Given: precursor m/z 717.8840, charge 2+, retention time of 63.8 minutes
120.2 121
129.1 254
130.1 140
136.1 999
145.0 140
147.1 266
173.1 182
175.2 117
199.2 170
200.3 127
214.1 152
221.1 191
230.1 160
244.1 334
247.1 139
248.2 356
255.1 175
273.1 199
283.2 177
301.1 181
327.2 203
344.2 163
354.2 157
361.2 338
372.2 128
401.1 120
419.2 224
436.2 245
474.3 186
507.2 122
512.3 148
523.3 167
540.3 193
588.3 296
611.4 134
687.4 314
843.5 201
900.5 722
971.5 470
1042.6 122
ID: YGS(+27.99)GAAGGVVNIITK
Chance of being right: 0.85
Not ruled out: another sequence or form (prob. 0.15)
Modifications: formylation on S3 | Molecular formula: C63H103N17O21 | Monoisotopic mass: 1433.7514 Da | Share of listed intensity explained: 48% | Bonds covered: 11 of 14 | Precursor neutral mass: 1433.753 Da
Assigned peaks: 129.1 y1-18 | 147.1 y1 | 221.1 b2 | 230.1 y2-18 | 248.2 y2 | 344.2 y3-17 | 361.2 y3 | 436.2 a5 | 474.3 y4 | 507.2 a6 | 588.3 y5 | 687.4 y6 | 843.5 y8 | 900.5 y9 | 971.5 y10 | 1042.6 y11

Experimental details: The sample material stems from Salmonella phage SPN3US. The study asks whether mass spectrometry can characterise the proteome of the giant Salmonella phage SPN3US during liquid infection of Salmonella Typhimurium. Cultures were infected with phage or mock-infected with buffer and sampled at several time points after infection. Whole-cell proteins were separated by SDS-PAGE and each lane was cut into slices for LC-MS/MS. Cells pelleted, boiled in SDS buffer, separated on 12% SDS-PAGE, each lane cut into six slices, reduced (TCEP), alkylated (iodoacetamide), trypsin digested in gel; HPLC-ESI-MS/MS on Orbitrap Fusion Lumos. Recorded for this sample: material: cells; medium: M9CA medium with glucose. The peptides result from digestion with trypsin. Spectra from Orbitrap Fusion Lumos. Low-resolution MS/MS; allow 0.5 m/z on fragment masses.